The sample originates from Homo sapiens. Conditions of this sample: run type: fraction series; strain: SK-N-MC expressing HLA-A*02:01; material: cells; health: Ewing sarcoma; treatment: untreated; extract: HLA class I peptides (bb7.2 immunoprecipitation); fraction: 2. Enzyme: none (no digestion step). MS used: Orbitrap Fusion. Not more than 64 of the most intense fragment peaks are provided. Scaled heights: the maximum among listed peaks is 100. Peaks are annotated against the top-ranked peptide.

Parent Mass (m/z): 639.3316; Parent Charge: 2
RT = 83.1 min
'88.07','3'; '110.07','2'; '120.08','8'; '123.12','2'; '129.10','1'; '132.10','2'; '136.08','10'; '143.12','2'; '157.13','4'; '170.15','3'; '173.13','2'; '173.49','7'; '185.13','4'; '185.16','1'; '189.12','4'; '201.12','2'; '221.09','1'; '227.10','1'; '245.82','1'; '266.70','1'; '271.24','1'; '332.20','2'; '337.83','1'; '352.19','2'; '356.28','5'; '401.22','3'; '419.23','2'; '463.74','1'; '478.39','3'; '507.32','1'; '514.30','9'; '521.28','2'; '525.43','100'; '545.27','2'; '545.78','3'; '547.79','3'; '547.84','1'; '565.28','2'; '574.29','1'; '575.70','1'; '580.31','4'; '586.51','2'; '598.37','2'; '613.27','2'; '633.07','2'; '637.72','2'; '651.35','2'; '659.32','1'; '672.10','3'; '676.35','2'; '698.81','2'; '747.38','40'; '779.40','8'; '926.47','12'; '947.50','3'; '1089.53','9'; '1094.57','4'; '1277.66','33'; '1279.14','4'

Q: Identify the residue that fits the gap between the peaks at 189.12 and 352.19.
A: A residue mass of 163.06, that of tyrosine (Y), matches the observed gap of 163.07.

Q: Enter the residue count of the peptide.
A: 11 residues long.

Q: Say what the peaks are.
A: y1 132.10, y2 189.12, y3 352.19, b2 201.12, b5 580.31, b6 651.35, b7 779.40, b8 926.47, b8++ 463.74, b9 1089.53, b9++ 545.27, a2 173.13, H immonium 110.07, F immonium 120.08, Y immonium 136.08

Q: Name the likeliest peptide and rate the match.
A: SLLHEAQFYGL
Assignment confidence: high, 99%

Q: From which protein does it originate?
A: SH3KBP1-binding protein 1 (SHKBP1, Q8TBC3), residues 93 to 103.